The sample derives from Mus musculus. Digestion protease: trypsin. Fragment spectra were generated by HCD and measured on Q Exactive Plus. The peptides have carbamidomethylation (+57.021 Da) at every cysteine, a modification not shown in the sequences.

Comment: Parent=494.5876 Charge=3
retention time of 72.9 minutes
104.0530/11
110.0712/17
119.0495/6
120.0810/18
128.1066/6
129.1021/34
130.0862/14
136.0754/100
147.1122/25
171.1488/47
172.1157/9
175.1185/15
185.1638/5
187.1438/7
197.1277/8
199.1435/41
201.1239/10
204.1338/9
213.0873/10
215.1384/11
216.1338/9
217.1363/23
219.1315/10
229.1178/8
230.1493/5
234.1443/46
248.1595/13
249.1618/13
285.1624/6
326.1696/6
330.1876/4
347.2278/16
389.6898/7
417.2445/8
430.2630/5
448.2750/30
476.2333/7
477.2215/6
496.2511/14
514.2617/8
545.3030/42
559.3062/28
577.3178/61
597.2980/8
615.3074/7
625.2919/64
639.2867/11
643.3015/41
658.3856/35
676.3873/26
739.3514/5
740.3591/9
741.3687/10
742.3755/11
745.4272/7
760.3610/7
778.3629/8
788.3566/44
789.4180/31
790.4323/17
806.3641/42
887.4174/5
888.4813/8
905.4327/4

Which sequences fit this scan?
EIRDEYVETLSK (prob. 0.99)

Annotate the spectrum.
129.1021 = y1-H2O | 130.0862 = y1-NH3 | 136.0754 = imm Y | 147.1122 = y1 | 201.1239 = int(LS) | 215.1384 = a2 | 216.1338 = y2-H2O | 229.1178 = int(VE) | 234.1443 = y2 | 347.2278 = y3 | 430.2630 = y4-H2O | 448.2750 = y4 | 476.2333 = y8-NH3^2 | 496.2511 = b4-H2O | 514.2617 = b4 | 559.3062 = y5-H2O | 577.3178 = y5 | 615.3074 = a5 | 625.2919 = b5-H2O | 643.3015 = b5 | 676.3873 = y6 | 788.3566 = b6-H2O | 806.3641 = b6 | 887.4174 = b7-H2O | 905.4327 = b7

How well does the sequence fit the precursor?
The calculated m/z comes out at 494.5876, for an error of 0.0 ppm.

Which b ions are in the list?
b4, b5, b6 and b7.